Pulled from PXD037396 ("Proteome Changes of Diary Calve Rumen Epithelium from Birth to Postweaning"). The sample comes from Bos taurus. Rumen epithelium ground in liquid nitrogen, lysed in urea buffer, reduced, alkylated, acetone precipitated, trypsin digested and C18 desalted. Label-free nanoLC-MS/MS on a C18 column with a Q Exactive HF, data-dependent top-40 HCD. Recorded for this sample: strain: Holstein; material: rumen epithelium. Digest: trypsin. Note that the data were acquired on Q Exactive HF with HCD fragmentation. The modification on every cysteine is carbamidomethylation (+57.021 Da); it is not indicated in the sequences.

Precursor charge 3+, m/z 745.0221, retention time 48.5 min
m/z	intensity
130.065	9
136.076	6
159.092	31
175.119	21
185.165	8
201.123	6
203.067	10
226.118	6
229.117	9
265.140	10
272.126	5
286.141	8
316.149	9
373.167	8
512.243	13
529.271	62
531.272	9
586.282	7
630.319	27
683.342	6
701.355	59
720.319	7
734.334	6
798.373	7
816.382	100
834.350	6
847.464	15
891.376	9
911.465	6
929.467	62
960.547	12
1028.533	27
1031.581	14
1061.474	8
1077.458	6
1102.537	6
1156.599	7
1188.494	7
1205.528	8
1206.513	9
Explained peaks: 816.382 = y7; 529.271 = y4; 929.467 = y8; 701.355 = y6; 159.092 = imm(W); 1028.533 = y9; 630.319 = y5; 175.119 = y1; 512.243 = y4-NH3; 203.067 = b2; 265.140 = y4^2+; 891.376 = b9; 316.149 = b3; 229.117 = internal-DL; 373.167 = b4; 286.141 = internal-DLG; 1205.528 = b11; 798.373 = y7-H2O; 720.319 = b7; 1156.599 = y10; 1188.494 = b11-NH3; 201.123 = internal-DL-CO; 136.076 = imm(Y); 1077.458 = b10; 911.465 = y8-H2O; 683.342 = y6-H2O; 226.118 = internal-PQ; 834.350 = b8
Possible identities:
1. SDLGPSYNGWQVLDATPQER - 99%
Calculated mass: 2232.0447 Da | Explained intensity: 84% | Bond coverage: 14 of 19 | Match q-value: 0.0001 | Organism: Bos taurus | Precursor neutral mass: 2232.044 Da